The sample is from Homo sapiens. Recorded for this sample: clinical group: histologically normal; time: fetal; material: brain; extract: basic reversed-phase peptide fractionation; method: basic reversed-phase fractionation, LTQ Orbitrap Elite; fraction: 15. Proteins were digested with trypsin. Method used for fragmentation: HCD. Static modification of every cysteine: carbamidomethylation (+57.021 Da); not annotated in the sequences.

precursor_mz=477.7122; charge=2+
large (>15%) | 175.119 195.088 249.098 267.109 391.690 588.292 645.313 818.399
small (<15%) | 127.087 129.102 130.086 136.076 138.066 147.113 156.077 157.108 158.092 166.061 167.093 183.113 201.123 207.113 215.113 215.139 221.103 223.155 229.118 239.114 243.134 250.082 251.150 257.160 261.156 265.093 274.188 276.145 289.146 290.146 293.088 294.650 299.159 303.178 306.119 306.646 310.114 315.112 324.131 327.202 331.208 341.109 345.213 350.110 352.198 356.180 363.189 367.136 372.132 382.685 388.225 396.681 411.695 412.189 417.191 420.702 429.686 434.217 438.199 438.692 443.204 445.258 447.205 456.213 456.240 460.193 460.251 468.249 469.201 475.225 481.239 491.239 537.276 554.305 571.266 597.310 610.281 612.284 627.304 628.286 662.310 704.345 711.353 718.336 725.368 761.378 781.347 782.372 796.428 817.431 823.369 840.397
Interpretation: (+43.01)-EHGPGCVR [0.99]
Molecular formula: C37H59N15O13S; Calculated mass: 953.4137 Da; Precursor error: -4.1 ppm; Bonds covered: 7 of 7; From protein: Sodium/potassium-transporting ATPase subunit beta-1-interacting protein 3 (NKAIN3, Q8N8D7); Location: 109-116; Precursor neutral mass: 953.410 Da; Residues the ladder does not order: none
Peaks accounted for: 157.108 -> y1-H2O; 158.092 -> y1-NH3; 167.093 -> int. HG-CO; 175.119 -> y1; 195.088 -> int. HG; 257.160 -> y2-NH3; 274.188 -> y2; 294.650 -> y5^2+; 310.114 -> b2; 315.112 -> int. PGC; 367.136 -> b3; 372.132 -> int. GPGC; 391.690 -> y7^2+; 417.191 -> y3-NH3; 434.217 -> y3; 469.201 -> p-NH3^2+; 491.239 -> y4; 571.266 -> y5-NH3; 588.292 -> y5; 628.286 -> y6-NH3; 645.313 -> y6; 782.372 -> y7